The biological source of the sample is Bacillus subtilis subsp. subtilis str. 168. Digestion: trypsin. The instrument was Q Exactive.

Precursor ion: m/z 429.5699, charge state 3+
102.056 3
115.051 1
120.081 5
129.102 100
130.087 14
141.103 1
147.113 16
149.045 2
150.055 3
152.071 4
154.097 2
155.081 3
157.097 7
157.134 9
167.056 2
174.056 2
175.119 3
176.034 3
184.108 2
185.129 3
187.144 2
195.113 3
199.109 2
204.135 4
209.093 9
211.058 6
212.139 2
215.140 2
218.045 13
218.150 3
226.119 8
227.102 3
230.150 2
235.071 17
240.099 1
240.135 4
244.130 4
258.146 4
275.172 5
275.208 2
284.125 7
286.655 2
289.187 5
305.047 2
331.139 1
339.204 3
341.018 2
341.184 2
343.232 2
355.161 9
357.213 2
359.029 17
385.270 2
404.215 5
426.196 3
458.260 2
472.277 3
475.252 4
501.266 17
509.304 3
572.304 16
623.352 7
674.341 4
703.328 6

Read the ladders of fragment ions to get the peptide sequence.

The precursor ion (m/z 429.5699, charge 3+) has a neutral mass of 1285.688 Da.

y series, read from the C-terminus, beginning at water plus a proton (19.018):
y1 147.113: +128.095 = K
y2 218.150: +71.037 = A
y3 289.187: +71.037 = A
y4 404.215: +115.028 = D
y5 475.252: +71.037 = A
y6 572.304: +97.052 = P
Between the last y ion and the whole peptide (MH+): 714.39 = a gap, not read here

b ladder, read from the N-terminal end, beginning with a proton (1.007):
b2 244.130: +243.123 = tentatively D + K, or R + S, order unknown
b3 357.213: +113.083 = L/I
b4 458.260: +101.047 = T

The complement of y 572.304 lies 257.14 from b 458.260: tentatively E + K, or R + T, order unknown

These singly charged ions give only part of the sequence: <gap 243.123>LT<gap 257.14>PADAAK. Leu and Ile weigh the same, so both are written L.

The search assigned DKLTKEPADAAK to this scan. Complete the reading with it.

243.123: DK, 243.122 by calculation
257.14: KE, 257.138 by calculation
Peptide mass: 1285.688 Da (calculated).

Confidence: high, 99%
Labelled peaks: 102.056 [imm(E)]; 129.102 [y1-H2O+]; 130.087 [y1-NH3+]; 147.113 [y1+]; 218.150 [y2+]; 226.119 [b2-H2O+]; 227.102 [b2-NH3+]; 244.130 [b2+]; 284.125 [int PAD]; 286.655 [y6++]; 289.187 [y3+]; 339.204 [b3-H2O+]; 343.232 [int KLT]; 355.161 [int PADA]; 357.213 [b3+]; 404.215 [y4+]; 426.196 [int PADAA]; 458.260 [b4+]; 472.277 [int LTKE]; 475.252 [y5+]; 572.304 [y6+]